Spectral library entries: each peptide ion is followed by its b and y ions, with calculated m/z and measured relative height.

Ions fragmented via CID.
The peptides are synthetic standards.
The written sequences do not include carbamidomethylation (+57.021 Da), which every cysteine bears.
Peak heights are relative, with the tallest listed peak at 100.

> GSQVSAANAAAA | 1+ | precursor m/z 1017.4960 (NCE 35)
488.246: 2 y_6
530.257: 2 b_6
559.283: 2 y_7
601.294: 6 b_7
646.315: 3 y_8
715.337: 6 b_8
745.384: 2 y_9
786.374: 28 b_9
857.411: 50 b_10
873.442: 1 y_10
928.448: 100 b_11

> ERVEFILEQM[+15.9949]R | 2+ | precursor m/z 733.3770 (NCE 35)
450.213: 8 y_3
514.262: 15 b_4
668.856: 46 y_10++
692.340: 100 y_5
952.492: 8 y_7
1016.541: 23 b_8

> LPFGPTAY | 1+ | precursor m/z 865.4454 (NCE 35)
354.166: 1 y_3
358.213: 3 b_3
415.234: 5 b_4
451.219: 20 y_4
508.240: 22 y_5
512.287: 1 b_5
613.334: 10 b_6
655.309: 13 y_6
684.372: 100 b_7
752.361: 40 y_7

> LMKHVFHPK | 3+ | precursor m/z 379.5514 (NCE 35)
147.113: 3 y_1
244.166: 17 y_2
245.132: 5 b_2
255.646: 2 b_4++
305.181: 4 b_5++
314.184: 14 y_5++
373.227: 100 b_3
382.714: 5 y_6++
447.244: 62 b_7++
495.771: 4 b_8++
510.286: 5 b_4
512.281: 22 y_8++
528.293: 8 y_4
609.354: 1 b_5
627.361: 4 y_5
764.420: 5 y_6

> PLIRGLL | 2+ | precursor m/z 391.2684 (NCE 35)
132.102: 5 y_1
211.144: 23 b_2
240.668: 3 b_4++
269.179: 3 b_5++
302.207: 1 y_3
324.228: 2 b_3
325.721: 36 b_6++
342.742: 1 y_6++
458.309: 8 y_4
480.329: 4 b_4
537.351: 3 b_5
571.393: 100 y_5
650.435: 20 b_6
684.477: 25 y_6

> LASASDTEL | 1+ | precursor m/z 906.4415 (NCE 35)
272.160: 1 b_3
343.198: 8 b_4
362.192: 4 y_3
430.230: 8 b_5
545.257: 30 b_6
564.251: 20 y_5
635.288: 25 y_6
646.304: 62 b_7
722.320: 70 y_7
775.347: 100 b_8
793.357: 7 y_8

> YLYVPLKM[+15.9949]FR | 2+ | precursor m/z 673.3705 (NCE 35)
277.155: 14 b_2
404.231: 16 y_6++
439.263: 6 b_7++
440.218: 34 b_3
453.765: 6 y_7++
469.223: 3 y_3
535.297: 20 y_8++
539.286: 7 b_4
591.839: 6 y_9++
597.318: 4 y_4
636.339: 1 b_5
710.402: 2 y_5
807.455: 100 y_6
906.523: 13 y_7
1069.586: 14 y_8
1171.622: 1 b_9

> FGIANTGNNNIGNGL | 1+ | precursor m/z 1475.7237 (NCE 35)
503.261: 2 b_5
587.315: 6 y_6
604.309: 3 b_6
701.358: 5 y_7
775.373: 9 b_8
815.401: 5 y_8
872.422: 38 y_9
889.416: 15 b_9
973.470: 35 y_10
1003.459: 28 b_10
1087.513: 34 y_11
1116.543: 100 b_11
1158.550: 26 y_12
1173.565: 15 b_12
1271.634: 14 y_13
1287.608: 65 b_13
1328.655: 14 y_14
1344.629: 25 b_14

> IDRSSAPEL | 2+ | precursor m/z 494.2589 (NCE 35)
229.118: 4 b_2
261.145: 4 y_2
315.664: 4 b_6++
358.197: 86 y_3
364.190: 18 b_7++
380.203: 2 y_7++
385.219: 2 b_3
429.234: 96 y_4
437.717: 11 y_8++
472.251: 9 b_4
559.283: 7 b_5
603.298: 5 y_6
630.321: 100 b_6
727.373: 4 b_7
759.400: 4 y_7
856.416: 23 b_8
874.427: 2 y_8

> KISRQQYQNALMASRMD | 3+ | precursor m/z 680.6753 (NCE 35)
265.085: 1 y_2
355.652: 1 y_6++
371.222: 3 b_6++
421.186: 5 y_3
452.754: 6 b_7++
485.319: 4 b_4
508.218: 31 y_4
516.783: 15 b_8++
568.763: 2 y_10++
573.804: 22 b_9++
579.255: 59 y_5
609.323: 66 b_10++
613.378: 8 b_5
650.295: 3 y_11++
665.865: 61 b_11++
710.296: 100 y_6
714.324: 4 y_12++
731.385: 32 b_12++
741.437: 7 b_6
766.904: 14 b_13++
810.420: 4 b_14++
823.380: 67 y_7
856.404: 3 y_14++
888.470: 11 b_15++
894.417: 22 y_8
899.920: 54 y_15++
904.500: 8 b_7
953.991: 5 b_16++
956.462: 58 y_16++
1008.460: 20 y_9
1032.558: 5 b_8
1136.519: 3 y_10
1217.639: 2 b_10

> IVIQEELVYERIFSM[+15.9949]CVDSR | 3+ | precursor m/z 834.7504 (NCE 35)
262.151: 3 y_2
326.244: 2 b_3
377.178: 1 y_3
454.302: 2 b_4
476.246: 1 y_4
509.210: 2 y_8++
565.752: 1 y_9++
583.345: 3 b_5
636.277: 2 y_5
643.803: 3 y_10++
686.877: 13 b_11++
708.324: 7 y_11++
712.388: 5 b_6
743.419: 8 b_12++
783.312: 4 y_6
789.856: 26 y_12++
816.953: 14 b_13++
825.472: 14 b_7
839.390: 3 y_13++
870.344: 9 y_7
895.932: 8 y_14++
924.540: 5 b_8
960.453: 19 y_15++
1014.002: 1 b_16++
1017.413: 11 y_8
1024.974: 36 y_16++
1087.603: 3 b_9
1089.004: 44 y_17++
1130.497: 1 y_9
1145.546: 100 y_18++
1195.080: 6 y_19++

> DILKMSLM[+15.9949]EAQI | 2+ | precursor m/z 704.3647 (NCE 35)
229.118: 7 b_2
260.160: 9 y_2
331.198: 2 y_3
342.202: 8 b_3
344.689: 1 b_6++
401.231: 2 b_7++
460.240: 11 y_4
470.297: 8 b_4
474.748: 4 b_8++
533.767: 1 y_9++
539.270: 21 b_9++
574.788: 58 b_10++
590.309: 21 y_10++
601.338: 15 b_5
607.276: 24 y_5
638.817: 100 b_11++
646.851: 27 y_11++
688.370: 25 b_6
720.360: 7 y_6
801.454: 26 b_7
807.392: 15 y_7
938.432: 12 y_8
948.489: 26 b_8
1066.527: 8 y_9
1077.532: 18 b_9
1148.569: 50 b_10
1179.611: 3 y_10
1276.628: 5 b_11

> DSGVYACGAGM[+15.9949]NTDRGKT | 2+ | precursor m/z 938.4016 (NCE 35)
359.156: 6 b_4
461.283: 22 y_4
522.219: 6 b_5
576.310: 6 y_5
593.257: 6 b_6
642.277: 3 y_12++
677.358: 12 y_6
753.287: 6 b_7
759.327: 28 y_14++
791.401: 6 y_7
837.372: 9 y_16++
878.872: 22 b_17++
881.346: 100 b_9
995.457: 16 y_9
1066.495: 6 y_10
1123.516: 19 y_11
1283.547: 16 y_12
1354.584: 16 y_13
1415.520: 9 b_14
1517.647: 9 y_14